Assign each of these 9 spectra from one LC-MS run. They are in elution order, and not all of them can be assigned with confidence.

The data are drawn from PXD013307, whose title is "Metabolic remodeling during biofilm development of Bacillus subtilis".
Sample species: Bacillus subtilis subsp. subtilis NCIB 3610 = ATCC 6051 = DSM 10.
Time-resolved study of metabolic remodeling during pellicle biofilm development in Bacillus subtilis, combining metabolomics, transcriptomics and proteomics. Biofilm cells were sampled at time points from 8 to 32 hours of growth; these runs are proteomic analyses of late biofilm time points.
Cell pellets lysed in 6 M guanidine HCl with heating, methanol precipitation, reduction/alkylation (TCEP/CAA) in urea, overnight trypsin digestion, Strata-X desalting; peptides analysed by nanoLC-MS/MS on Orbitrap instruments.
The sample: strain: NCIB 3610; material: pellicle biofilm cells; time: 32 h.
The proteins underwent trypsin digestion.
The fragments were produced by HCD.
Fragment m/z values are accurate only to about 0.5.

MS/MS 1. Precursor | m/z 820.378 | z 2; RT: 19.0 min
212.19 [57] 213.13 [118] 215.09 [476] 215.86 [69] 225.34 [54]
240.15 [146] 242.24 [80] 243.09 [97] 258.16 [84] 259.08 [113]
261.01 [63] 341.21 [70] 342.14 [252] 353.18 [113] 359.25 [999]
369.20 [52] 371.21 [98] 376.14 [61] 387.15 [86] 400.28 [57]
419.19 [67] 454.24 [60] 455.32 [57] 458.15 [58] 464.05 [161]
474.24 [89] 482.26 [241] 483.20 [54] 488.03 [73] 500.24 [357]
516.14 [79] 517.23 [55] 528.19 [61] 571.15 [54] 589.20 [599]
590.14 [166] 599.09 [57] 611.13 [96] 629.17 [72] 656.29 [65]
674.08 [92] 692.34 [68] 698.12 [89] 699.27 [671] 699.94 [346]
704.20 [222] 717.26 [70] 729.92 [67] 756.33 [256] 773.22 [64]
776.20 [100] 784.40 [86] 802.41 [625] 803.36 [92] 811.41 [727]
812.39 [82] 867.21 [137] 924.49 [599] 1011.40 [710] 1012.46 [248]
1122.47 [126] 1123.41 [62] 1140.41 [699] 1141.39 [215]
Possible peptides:
* EIKEESGYDTEPSR | almost certain, 99%
PTMs: none
Peak labels:
mz,ion
215.09,a2
243.09,b2
341.21,y3-H2O
342.14,y3-NH3
353.18,b3-H2O
359.25,y3
371.21,b3
387.15,b7++
482.26,b4-H2O
488.03,y4
500.24,b4
589.20,y5
590.14,y5 isotope
611.13,b5-H2O
629.17,b5
698.12,b6-H2O
699.27,y12++ or b6-NH3
704.20,y6
756.33,b7-NH3 or y13++
773.22,b7
811.41,precursor-H2O++
867.21,y7
924.49,y8
1011.40,y9
1012.46,y9 isotope
1122.47,y10-H2O
1140.41,y10
1141.39,y10 isotope

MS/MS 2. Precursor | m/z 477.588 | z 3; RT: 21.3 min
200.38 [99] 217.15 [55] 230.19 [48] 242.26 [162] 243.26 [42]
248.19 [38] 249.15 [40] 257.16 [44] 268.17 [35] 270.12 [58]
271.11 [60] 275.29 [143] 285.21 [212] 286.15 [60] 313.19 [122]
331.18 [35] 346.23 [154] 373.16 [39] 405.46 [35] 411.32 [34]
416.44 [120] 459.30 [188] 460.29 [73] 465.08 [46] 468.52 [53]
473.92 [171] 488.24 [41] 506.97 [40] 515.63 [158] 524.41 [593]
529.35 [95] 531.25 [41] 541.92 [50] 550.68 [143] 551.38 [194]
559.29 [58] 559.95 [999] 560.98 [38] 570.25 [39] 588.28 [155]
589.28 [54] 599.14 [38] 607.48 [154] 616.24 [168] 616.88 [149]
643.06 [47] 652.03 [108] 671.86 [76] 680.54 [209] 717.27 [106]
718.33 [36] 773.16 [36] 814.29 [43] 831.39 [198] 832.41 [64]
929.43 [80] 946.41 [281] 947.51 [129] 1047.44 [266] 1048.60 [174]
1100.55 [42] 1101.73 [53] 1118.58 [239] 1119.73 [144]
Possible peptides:
* AGAIATDNEELAKK | almost certain, 99%
PTMs: none
Peak labels:
mz,ion
230.19,y4++
257.16,y2-H2O
275.29,y2
285.21,a4
313.19,b4
346.23,y3
416.44,y7++
459.30,y4
460.29,y4 isotope
473.92,y8++
524.41,y9++
559.95,y10++
588.28,y5
589.28,y5 isotope
607.48,y11-H2O++
616.24,y11++
652.03,y12++
680.54,y13++
717.27,y6
718.33,y6 isotope
831.39,y7
832.41,y7 isotope
929.43,y8-NH3
946.41,y8
947.51,y8 isotope
1047.44,y9
1048.60,y9 isotope
1100.55,y10-H2O
1118.58,y10
1119.73,y10 isotope

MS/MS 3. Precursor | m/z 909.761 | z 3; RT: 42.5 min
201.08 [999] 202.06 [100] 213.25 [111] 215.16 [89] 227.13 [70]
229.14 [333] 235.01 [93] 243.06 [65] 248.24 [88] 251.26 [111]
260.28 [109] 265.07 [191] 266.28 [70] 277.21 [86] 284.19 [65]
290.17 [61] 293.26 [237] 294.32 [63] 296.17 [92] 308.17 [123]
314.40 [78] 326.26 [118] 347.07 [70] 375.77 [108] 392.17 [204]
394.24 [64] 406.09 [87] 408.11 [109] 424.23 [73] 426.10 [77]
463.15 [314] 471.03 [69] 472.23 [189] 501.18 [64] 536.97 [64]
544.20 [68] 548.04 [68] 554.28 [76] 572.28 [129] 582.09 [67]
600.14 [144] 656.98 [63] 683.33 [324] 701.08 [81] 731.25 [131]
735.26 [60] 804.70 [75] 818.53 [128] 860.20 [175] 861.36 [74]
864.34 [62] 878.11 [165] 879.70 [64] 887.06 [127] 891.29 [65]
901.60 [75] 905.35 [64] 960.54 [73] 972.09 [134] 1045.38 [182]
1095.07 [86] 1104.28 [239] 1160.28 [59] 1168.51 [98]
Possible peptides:
* DIYETYGIHPESISYVEMHGTGTK | almost certain, 99%
PTMs: none
Peak labels:
mz,ion
201.08,a2
229.14,b2
248.24,y2
392.17,b3
406.09,y4
463.15,y5
600.14,y6
731.25,y7
818.53,y15++
860.20,y8
861.36,y8 isotope
887.06,y16++
972.09,y18++
1095.07,y20-H2O++
1104.28,y20++ or y10-H2O
1168.51,y21++

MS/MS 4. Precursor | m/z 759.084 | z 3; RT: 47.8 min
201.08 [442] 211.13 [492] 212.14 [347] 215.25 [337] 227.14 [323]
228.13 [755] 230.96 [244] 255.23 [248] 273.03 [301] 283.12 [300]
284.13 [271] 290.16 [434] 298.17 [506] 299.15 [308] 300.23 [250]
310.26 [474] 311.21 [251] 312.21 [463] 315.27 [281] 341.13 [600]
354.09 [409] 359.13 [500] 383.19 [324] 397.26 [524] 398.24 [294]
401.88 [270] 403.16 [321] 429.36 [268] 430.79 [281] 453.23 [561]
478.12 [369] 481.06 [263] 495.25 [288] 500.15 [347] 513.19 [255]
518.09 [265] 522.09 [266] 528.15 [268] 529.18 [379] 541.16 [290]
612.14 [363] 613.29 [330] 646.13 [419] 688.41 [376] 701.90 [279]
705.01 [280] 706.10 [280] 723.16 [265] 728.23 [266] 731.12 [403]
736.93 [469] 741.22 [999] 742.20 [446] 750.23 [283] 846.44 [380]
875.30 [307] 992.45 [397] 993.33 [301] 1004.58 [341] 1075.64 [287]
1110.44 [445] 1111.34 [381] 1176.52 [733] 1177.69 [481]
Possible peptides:
* LLARPDYYIGGPITVSSLPDK | highly likely, 90%
PTMs: none
Peak labels:
mz,ion
227.14,b2
298.17,b3
359.13,y3
529.18,y10++
541.16,y5-H2O
846.44,y8
992.45,b8
993.33,b8 isotope

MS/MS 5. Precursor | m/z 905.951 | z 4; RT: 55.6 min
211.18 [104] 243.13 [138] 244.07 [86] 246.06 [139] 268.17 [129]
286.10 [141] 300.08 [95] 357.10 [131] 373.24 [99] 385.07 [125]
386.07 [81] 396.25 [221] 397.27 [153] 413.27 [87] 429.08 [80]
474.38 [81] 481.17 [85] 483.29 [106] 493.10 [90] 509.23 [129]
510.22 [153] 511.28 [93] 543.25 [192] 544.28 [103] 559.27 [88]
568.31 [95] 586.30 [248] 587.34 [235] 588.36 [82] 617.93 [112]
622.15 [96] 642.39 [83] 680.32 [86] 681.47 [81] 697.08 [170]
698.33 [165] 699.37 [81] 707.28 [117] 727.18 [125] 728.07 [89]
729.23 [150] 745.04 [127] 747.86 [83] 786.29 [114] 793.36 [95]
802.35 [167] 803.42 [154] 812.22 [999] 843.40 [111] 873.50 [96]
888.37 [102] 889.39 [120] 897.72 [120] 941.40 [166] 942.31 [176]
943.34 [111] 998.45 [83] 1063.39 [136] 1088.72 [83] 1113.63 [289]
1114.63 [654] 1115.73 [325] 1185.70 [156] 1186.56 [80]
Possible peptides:
* EC(cam)LENVGYSTVSSAELGEDKPSYYVNSVGLLLK | highly likely, 90%
PTMs: carbamidomethylation on C2
Peak labels:
mz,ion
373.24,y3
385.07,b3-H2O
543.25,y5
642.39,y6
729.23,y7
745.04,b6
802.35,b7
843.40,y8
941.40,y17++
942.31,y9
943.34,y9 isotope

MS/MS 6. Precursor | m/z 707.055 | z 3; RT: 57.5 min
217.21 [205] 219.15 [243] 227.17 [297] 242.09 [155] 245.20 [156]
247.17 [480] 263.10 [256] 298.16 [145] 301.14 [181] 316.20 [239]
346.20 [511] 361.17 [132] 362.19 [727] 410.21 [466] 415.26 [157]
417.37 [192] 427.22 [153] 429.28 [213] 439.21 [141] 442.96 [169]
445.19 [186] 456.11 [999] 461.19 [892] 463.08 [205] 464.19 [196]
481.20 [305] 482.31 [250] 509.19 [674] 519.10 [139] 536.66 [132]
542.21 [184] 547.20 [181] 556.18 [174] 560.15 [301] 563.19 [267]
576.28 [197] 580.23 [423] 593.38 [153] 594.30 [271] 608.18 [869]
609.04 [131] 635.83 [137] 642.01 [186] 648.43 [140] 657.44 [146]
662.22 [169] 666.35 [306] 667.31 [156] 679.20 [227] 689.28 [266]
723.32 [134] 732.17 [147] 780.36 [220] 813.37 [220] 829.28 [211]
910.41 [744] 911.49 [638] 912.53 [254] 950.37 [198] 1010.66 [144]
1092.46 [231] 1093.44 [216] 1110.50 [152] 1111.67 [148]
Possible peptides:
* LLSVSHSLGDTVPFAIFTSK | highly likely, 90%
PTMs: none
Peak labels:
mz,ion
227.17,b2
556.18,y10++ or b11++
642.01,y12++
648.43,y6-H2O
666.35,y6
667.31,y6 isotope
813.37,y7
910.41,y8
1110.50,b11 or y10

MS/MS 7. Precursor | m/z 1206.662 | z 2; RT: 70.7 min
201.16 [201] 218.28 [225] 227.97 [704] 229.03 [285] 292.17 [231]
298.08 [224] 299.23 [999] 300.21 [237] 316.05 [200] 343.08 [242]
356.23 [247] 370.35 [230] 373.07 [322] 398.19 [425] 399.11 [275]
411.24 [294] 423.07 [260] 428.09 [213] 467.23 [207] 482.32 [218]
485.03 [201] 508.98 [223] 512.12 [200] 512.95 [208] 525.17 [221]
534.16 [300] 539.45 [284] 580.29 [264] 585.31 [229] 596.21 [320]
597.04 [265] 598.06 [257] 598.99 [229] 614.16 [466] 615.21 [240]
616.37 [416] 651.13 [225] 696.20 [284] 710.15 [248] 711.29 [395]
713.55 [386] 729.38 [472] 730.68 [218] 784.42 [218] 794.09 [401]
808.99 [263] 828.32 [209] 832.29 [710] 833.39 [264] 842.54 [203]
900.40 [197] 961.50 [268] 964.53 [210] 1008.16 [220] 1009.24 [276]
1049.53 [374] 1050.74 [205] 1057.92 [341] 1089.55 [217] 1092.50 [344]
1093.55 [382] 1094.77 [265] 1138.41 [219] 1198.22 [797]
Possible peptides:
* ANLVSEVLHEDIYTVLGGTLLR | highly likely, 90%
PTMs: none
Peak labels:
mz,ion
299.23,b3
398.19,b4
467.23,b5-H2O
485.03,b5
596.21,b6-H2O
614.16,b6
615.21,b6 isotope
616.37,y6
696.20,b7-NH3
713.55,b7
729.38,y7
794.09,y14++
828.32,y8
964.53,y17++
1008.16,y18++
1057.92,y19++
1092.50,y10 or b10

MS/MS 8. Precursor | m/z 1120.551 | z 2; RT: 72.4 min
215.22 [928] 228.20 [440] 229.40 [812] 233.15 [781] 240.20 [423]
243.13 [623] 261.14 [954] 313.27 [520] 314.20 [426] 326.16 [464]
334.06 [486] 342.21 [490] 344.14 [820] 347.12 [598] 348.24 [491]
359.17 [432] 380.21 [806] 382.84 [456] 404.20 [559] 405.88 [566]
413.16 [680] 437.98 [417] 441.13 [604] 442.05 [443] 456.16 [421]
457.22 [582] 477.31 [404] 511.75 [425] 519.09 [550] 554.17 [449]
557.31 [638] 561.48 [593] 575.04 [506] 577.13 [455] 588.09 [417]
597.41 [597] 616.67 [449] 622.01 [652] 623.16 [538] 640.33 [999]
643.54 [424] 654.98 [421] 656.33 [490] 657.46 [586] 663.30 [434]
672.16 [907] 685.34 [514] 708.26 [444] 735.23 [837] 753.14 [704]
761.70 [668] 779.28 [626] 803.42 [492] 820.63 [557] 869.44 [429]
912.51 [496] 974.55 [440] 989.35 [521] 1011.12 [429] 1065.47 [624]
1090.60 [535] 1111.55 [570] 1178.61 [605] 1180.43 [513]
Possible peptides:
* M(ox)LSQTLLEMTEQMIEVAEK | about even, 50%
* MLSQTLLEM(ox)TEQMIEVAEK | less likely, 25%
* MLSQTLLEMTEQM(ox)IEVAEK | less likely, 10%
Too few site-determining ions to place the modification firmly.
Peak labels (best match):
mz,ion
233.15,a2
243.13,b2-H2O
261.14,b2
347.12,y3
577.13,b5
654.98,y11++
803.42,b7
1111.55,precursor-H2O++

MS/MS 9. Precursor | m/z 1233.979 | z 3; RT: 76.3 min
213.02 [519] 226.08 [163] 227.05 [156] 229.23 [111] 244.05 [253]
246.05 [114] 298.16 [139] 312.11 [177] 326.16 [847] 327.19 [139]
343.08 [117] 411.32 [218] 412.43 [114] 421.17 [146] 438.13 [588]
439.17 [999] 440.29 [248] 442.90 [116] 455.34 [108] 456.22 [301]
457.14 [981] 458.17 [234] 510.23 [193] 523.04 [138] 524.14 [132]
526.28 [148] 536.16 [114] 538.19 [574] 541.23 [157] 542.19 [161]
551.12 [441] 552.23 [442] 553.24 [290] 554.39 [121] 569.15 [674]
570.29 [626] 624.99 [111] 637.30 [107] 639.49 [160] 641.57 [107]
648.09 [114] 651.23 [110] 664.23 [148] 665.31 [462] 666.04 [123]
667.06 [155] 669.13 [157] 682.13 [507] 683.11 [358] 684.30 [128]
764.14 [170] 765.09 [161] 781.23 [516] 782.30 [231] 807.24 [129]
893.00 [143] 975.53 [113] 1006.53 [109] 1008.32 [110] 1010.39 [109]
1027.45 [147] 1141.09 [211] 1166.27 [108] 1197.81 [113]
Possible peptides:
* ENPDLIVPEVEAIATDELLKLEEEGFHVIPNAR | highly likely, 90%
PTMs: none
Peak labels:
mz,ion
226.08,b2-H2O
244.05,b2
246.05,y2
343.08,y3-NH3
438.13,b4-H2O
439.17,y4-H2O
440.29,y4-H2O isotope
456.22,b4
457.14,y4
458.17,y4 isotope
551.12,b5-H2O
552.23,y5-H2O or b5-NH3
569.15,b5
651.23,y6-H2O
664.23,b6-H2O
665.31,y17+++ or b6-NH3
669.13,y6
682.13,b6
781.23,b7
782.30,b7 isotope
1010.39,y9
1141.09,y20++
1197.81,y21++